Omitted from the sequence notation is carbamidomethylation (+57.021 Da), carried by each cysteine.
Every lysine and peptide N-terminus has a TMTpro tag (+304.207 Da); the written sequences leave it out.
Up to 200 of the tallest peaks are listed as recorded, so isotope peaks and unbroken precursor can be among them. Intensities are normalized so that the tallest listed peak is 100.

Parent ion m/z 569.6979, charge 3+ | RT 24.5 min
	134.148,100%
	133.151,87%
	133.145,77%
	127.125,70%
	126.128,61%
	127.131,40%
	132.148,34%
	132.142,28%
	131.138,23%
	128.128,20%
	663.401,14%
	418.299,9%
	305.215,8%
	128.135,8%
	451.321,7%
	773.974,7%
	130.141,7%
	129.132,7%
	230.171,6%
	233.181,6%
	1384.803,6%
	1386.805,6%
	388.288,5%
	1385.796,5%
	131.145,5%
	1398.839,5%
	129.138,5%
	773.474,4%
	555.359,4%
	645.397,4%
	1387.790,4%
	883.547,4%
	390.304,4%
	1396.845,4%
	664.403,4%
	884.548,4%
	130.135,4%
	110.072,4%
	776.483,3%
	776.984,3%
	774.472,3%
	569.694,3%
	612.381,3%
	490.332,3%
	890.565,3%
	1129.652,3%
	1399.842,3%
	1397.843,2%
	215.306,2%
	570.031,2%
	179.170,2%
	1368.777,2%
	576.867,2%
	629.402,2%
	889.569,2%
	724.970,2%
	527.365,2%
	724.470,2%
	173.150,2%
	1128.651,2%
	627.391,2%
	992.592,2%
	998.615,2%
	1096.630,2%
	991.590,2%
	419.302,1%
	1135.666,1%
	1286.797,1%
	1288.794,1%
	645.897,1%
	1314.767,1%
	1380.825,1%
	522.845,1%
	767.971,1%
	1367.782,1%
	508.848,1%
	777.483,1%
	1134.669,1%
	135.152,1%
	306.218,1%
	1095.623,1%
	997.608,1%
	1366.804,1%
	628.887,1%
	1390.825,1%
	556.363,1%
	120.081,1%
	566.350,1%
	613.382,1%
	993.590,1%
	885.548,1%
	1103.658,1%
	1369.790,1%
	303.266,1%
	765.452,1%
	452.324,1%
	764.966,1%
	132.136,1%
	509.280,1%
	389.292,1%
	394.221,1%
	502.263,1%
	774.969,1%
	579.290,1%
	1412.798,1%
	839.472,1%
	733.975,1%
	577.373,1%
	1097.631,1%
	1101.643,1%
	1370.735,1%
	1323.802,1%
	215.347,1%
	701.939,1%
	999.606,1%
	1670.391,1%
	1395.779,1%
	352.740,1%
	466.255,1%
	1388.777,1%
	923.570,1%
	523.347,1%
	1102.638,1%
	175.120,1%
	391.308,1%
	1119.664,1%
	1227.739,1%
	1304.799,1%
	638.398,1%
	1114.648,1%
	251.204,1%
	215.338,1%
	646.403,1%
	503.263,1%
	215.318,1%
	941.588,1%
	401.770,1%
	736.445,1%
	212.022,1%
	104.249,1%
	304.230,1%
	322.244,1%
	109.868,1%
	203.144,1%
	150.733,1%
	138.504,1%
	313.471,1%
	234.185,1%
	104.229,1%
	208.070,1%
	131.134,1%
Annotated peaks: 451.321 -> y1; 566.350 -> y2; 663.401 -> y3; 576.867 -> y5^2; 645.397 -> y6^2; 418.299 -> b1; 555.359 -> b2; 612.381 -> b3; 522.845 -> b4^2; 628.887 -> b6^2; 390.304 -> a1; 527.365 -> a2; 569.694 -> precursor^3; 627.391 -> internal HGK; 110.072 -> imm H; 305.215 -> intact tag; 126.128 -> reporter ion; 127.125 -> reporter ion; 127.131 -> reporter ion; 128.128 -> reporter ion; 128.135 -> reporter ion; 129.132 -> reporter ion; 129.138 -> reporter ion; 130.135 -> reporter ion; 130.141 -> reporter ion; 131.134 -> reporter ion; 131.138 -> reporter ion; 131.145 -> reporter ion; 132.136 -> reporter ion; 132.142 -> reporter ion; 132.148 -> reporter ion; 133.145 -> reporter ion; 133.151 -> reporter ion; 134.148 -> reporter ion; 135.152 -> reporter ion; 306.218 -> intact tag isotope; 391.308 -> a1 isotope; 419.302 -> b1 isotope; 452.324 -> y1 isotope; 523.347 -> b4^2 isotope; 556.363 -> b2 isotope; 570.031 -> precursor^3 isotope; 577.373 -> y5^2 isotope; 613.382 -> b3 isotope; 645.897 -> y6^2 isotope; 646.403 -> y6^2 2nd isotope; 664.403 -> y3 isotope
First choice: LHGKPDK
Reliability: confident, 98%
Other contenders: nothing close
Elemental formula: C59[13C]21H134N14[15N]6O19
Calculated mass: 1706.0661 Da
Share of listed intensity explained: 80%
Backbone bonds with an ion: 6 of 6
Protein: GTPase-activating protein and VPS9 domain-containing protein 1 (GAPVD1, Q14C86)
Location: 555-561
Taxon: Homo sapiens

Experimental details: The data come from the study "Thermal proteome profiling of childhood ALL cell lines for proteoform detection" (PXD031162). Origin (species): Homo sapiens. Sample conditions: material: cells; health: childhood B cell precursor acute lymphoblastic leukemia; extract: soluble protein after heat treatment; fraction: 55. The proteins underwent trypsin digestion. The instrument was Q Exactive HF, and the fragmentation method was HCD.